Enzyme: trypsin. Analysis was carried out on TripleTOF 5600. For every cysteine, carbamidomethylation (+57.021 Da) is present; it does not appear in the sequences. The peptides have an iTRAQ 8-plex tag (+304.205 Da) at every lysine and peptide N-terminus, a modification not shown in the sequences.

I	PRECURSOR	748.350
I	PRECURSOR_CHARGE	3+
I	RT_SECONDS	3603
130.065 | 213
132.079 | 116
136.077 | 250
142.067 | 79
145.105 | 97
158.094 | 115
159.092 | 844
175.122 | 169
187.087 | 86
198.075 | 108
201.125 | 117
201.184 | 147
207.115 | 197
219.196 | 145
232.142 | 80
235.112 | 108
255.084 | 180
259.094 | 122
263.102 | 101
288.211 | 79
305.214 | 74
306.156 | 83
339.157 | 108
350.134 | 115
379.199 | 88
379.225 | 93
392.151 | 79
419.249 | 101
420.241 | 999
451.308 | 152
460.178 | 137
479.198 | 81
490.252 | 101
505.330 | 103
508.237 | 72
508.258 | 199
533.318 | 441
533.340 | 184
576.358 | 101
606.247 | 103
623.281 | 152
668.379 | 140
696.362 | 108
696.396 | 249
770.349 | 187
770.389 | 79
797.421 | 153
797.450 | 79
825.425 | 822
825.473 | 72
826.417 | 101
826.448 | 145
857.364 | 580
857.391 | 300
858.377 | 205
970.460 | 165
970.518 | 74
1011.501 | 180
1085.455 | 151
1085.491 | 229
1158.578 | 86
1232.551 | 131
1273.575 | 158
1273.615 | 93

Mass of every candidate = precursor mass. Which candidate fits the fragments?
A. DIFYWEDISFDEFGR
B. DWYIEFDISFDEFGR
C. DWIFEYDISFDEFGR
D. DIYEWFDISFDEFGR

(D)
For the b and y ions, the match counts are 12 for A, 13 for B, 11 for C and 16 for D.

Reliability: confident, 99%
Ion assignments:
175.122  y1+
232.142  y2+
508.258  y4+
623.281  y5+
770.349  y6+
857.391  y7+
970.460  y8+
1085.491  y9+
1232.551  y10+
420.241  b1+
533.318  b2+
696.396  b3+
825.425  b4+
1011.501  b5+
1158.578  b6+
1273.615  b7+
158.094  y1-NH3+
606.247  y5-NH3+
505.330  a2+
668.379  a3+
201.125  internal IS
263.102  internal FD
350.134  internal SFD
136.077  imm. Y
159.092  imm. W
305.214  intact tag